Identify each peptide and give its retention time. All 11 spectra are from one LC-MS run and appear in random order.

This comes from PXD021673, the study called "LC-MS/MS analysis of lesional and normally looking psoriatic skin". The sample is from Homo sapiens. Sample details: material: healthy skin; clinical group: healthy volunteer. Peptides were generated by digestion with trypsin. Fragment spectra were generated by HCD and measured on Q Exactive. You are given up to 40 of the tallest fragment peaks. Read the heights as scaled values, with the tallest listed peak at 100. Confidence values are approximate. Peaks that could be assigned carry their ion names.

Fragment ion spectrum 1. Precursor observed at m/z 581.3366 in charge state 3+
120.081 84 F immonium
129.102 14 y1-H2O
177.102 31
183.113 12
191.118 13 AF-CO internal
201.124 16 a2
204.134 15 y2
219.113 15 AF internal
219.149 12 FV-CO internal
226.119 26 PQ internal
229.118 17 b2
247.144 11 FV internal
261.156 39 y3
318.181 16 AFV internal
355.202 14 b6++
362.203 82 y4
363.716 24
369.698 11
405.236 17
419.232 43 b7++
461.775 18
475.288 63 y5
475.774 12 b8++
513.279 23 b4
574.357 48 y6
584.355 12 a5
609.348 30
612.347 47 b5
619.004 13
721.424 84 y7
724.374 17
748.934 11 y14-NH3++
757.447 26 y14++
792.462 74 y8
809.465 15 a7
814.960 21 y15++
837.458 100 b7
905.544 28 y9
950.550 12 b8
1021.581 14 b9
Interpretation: LDQRVPQIAFVITGGK
Posterior probability: 99%
Eluted at 61.4 min

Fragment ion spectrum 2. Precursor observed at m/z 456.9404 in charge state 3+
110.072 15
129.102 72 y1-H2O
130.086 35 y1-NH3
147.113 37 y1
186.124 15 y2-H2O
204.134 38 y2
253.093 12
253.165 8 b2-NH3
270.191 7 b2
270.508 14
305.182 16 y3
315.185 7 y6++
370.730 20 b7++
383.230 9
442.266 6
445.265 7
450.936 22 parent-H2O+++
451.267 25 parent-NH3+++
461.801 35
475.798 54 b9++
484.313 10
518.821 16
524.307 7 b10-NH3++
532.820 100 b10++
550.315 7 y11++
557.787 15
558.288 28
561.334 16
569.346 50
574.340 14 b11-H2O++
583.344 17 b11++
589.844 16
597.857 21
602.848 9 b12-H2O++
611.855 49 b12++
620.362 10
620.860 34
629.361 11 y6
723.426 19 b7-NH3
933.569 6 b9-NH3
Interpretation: LRLRGGSPLNTGK
Posterior probability: 99%
Eluted at 31.1 min

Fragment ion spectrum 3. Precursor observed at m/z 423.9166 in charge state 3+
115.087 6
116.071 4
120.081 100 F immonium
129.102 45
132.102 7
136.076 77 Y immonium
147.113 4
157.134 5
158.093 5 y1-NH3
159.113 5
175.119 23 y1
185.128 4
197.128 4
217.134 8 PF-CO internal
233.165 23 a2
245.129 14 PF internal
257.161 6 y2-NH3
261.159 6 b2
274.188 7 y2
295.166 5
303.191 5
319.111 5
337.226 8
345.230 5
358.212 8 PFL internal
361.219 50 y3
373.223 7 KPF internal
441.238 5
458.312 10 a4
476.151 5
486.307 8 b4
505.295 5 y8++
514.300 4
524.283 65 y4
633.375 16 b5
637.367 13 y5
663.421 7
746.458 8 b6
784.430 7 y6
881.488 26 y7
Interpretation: FLKPFLYSVR
Posterior probability: 99%
Eluted at 57.8 min

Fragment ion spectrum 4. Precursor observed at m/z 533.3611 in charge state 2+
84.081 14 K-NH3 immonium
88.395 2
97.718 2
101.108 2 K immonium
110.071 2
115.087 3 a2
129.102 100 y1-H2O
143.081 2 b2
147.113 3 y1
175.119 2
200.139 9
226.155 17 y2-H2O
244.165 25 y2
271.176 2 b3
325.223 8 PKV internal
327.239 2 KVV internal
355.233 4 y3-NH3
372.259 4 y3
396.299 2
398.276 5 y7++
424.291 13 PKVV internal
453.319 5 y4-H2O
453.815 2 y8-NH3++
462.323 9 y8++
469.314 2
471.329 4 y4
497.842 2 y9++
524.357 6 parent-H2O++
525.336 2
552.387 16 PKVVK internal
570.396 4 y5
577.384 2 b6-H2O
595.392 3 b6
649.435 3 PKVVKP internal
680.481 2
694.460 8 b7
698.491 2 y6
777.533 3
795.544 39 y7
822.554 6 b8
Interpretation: AAKPKVVKPK
Posterior probability: 99%
Eluted at 18.0 min

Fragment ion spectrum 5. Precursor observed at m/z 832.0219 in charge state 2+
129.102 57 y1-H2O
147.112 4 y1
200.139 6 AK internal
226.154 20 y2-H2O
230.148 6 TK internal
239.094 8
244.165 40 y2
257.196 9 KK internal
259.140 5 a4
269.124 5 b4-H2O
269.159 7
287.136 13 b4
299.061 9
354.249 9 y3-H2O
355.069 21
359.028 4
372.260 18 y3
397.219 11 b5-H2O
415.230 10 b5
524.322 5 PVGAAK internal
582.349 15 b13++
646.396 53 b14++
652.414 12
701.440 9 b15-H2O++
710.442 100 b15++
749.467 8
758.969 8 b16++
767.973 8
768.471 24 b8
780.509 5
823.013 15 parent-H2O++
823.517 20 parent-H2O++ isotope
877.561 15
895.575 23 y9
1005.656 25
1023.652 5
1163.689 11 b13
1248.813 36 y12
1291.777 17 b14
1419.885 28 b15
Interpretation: AGGTKPKKPVGAAKKPK
Posterior probability: 99%
Eluted at 17.0 min

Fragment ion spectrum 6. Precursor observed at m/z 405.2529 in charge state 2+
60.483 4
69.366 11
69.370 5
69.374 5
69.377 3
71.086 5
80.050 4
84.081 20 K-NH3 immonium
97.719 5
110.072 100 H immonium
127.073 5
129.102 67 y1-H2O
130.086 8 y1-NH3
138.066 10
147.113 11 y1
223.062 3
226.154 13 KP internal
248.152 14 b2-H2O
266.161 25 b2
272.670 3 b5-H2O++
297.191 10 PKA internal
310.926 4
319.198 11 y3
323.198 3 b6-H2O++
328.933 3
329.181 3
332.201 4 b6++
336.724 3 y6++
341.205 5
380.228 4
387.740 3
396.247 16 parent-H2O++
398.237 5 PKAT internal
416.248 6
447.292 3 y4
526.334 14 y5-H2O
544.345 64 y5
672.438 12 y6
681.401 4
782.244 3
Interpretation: HKPKATK
Posterior probability: 98%
Eluted at 15.2 min

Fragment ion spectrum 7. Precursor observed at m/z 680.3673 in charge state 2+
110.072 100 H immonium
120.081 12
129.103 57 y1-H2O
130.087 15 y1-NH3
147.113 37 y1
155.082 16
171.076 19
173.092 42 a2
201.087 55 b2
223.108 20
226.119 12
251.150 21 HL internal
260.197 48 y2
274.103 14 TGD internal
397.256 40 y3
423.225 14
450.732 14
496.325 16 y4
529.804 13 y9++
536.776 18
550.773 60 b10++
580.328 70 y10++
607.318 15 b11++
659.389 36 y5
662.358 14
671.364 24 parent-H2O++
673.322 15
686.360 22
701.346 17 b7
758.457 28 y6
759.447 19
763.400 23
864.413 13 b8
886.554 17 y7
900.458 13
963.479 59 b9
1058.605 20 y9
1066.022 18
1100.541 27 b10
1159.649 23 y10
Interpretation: AETGDKVYVHLK
Posterior probability: 99%
Eluted at 31.4 min

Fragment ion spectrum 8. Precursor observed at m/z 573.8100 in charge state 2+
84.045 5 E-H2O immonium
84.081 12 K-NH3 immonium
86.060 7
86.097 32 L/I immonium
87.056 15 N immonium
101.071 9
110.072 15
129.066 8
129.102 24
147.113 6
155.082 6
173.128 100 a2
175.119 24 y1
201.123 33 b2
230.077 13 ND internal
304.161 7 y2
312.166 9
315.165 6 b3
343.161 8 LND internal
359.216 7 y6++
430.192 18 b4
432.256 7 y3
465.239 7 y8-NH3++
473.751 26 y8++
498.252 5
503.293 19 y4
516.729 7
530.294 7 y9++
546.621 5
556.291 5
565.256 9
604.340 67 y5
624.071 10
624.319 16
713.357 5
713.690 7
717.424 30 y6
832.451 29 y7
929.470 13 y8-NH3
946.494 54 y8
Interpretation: SLNDITAKER
Posterior probability: 99%
Eluted at 29.7 min

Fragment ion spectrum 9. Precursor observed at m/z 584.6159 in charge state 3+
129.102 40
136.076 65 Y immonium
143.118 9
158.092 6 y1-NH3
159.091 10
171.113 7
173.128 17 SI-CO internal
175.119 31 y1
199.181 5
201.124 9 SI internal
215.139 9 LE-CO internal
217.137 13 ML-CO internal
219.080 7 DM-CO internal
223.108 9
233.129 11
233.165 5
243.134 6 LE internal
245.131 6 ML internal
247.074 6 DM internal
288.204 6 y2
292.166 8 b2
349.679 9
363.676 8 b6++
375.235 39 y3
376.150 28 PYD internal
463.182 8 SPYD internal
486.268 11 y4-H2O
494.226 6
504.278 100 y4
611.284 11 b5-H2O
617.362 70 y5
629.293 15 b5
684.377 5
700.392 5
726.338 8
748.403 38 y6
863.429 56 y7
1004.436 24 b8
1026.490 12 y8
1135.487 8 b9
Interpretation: YKSYSPYDMLESIR
Posterior probability: 98%
Eluted at 62.6 min

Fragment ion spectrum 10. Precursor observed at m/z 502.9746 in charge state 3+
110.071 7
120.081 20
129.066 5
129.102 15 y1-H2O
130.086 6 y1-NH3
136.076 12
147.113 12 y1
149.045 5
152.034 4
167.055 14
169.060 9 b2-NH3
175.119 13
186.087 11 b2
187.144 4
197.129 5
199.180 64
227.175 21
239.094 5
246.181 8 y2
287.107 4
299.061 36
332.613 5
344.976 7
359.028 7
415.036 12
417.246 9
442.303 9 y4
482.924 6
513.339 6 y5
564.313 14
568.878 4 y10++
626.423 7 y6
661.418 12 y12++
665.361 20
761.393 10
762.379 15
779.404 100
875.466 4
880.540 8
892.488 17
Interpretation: GQNALRQILAPVVK
Posterior probability: 99%
Probable co-eluting peptide: LLNTFLER/2 at m/z 503.29, with 175.119 y1; 227.175 b2; 417.246 y3; 564.313 y4; 665.361 y5; 779.404 y6; 892.488 y7
Eluted at 56.7 min

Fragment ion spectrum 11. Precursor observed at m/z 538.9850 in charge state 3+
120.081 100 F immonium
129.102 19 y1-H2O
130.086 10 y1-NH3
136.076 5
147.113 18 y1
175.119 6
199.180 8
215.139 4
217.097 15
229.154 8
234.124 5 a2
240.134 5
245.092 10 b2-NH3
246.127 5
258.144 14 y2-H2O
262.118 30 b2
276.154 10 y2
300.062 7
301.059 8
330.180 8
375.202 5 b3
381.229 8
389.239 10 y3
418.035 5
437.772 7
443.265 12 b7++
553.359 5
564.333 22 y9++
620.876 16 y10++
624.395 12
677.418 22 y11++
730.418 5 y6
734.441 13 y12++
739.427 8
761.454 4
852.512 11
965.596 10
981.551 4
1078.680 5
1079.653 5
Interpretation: FNLILRQPMILEK
Posterior probability: 99%
Eluted at 62.3 min